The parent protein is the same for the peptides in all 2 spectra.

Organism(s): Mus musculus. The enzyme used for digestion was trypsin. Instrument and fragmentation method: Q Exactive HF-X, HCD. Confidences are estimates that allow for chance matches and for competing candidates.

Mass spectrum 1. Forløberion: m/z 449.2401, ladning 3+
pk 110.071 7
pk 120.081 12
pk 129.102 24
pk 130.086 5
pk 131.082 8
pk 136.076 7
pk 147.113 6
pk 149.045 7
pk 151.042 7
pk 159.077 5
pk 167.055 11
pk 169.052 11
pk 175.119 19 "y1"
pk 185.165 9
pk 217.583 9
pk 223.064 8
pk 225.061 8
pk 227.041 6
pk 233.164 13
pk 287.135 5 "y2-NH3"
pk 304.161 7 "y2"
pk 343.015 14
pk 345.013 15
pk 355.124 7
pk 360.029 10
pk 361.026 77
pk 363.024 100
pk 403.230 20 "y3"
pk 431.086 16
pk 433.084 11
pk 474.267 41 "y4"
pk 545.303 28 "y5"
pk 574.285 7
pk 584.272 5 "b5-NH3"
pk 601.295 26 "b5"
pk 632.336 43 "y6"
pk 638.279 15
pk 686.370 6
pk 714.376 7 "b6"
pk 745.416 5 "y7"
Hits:
* KQQSEISAAVER 0.99

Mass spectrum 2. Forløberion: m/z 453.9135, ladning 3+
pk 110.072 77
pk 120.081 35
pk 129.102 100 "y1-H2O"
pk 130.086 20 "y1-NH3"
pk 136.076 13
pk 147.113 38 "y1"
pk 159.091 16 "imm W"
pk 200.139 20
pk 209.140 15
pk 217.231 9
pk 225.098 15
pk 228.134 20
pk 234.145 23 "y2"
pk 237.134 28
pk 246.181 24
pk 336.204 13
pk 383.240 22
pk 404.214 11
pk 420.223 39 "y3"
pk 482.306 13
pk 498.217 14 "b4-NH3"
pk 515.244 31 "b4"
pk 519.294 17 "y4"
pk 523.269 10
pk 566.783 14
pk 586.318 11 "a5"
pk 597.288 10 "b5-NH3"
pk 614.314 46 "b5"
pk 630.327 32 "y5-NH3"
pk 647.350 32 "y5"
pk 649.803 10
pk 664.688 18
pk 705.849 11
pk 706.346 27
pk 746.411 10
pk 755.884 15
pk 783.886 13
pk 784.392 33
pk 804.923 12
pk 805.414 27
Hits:
* KEEQVVQVWSK 0.99

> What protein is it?
Protein PRRC2C (Prrc2c, Q3TLH4).